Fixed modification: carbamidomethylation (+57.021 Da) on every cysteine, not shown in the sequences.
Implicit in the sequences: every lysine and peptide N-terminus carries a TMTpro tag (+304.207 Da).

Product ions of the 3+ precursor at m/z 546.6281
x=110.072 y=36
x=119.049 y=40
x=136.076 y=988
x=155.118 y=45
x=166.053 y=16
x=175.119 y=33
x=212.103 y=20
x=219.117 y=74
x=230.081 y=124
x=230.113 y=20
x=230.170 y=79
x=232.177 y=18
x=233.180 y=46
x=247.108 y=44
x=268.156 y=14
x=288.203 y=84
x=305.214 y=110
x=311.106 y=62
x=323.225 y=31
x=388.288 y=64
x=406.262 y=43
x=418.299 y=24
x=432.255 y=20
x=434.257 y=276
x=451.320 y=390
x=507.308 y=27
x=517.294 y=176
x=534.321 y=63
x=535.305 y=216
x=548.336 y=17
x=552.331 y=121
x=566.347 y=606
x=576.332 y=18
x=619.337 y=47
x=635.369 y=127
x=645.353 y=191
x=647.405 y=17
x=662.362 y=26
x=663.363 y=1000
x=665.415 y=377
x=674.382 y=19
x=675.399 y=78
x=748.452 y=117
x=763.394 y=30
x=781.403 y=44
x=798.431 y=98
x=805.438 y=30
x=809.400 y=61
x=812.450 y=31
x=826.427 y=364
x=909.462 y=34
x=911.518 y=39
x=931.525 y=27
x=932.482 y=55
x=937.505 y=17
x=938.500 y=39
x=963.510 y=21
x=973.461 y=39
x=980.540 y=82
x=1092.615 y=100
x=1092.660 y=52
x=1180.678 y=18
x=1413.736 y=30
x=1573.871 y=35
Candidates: {"ETQYM[Oxidation]VDK": "99%"}
Molecular formula: C59[13C]14H118N12[15N]4O23S
Monoisotopic mass: 1636.8628 Da
Bonds covered: 7 of 7
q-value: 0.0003
From protein: Titin (TTN, A0A9F5I8Y1)
Location: 17452-17459
Neutral mass: 1636.862 Da
Identified fragments:
imm Y: 136.076
TQ-H2O internal: 212.103
TQ internal: 230.113
whole tag: 305.214
YM[Oxidation] internal: 311.106
a1: 406.262
b1: 434.257
y1: 451.320
a2: 507.308
b2-H2O: 517.294
b2: 535.305
y2-H2O: 548.336
y2: 566.347
a3: 635.369
b3-H2O: 645.353
y3-H2O: 647.405
b3: 663.363
y3: 665.415
y4-CH4SO: 748.452
a4: 798.431
b4-NH3: 809.400
y4: 812.450
b4: 826.427
b5-CH4SO: 909.462
y5-CH4SO: 911.518
b5: 973.461

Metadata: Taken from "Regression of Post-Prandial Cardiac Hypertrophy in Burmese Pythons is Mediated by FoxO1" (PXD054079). The sample derives from Python bivittatus. Sample conditions: material: heart ventricle tissue; mixed: pooled feeding timepoints (TMT multiplex). The peptides result from digestion with trypsin. Spectra were acquired on Q Exactive HF-X. Fragment peaks have been charge-reduced to 1+ wherever their charge could be determined.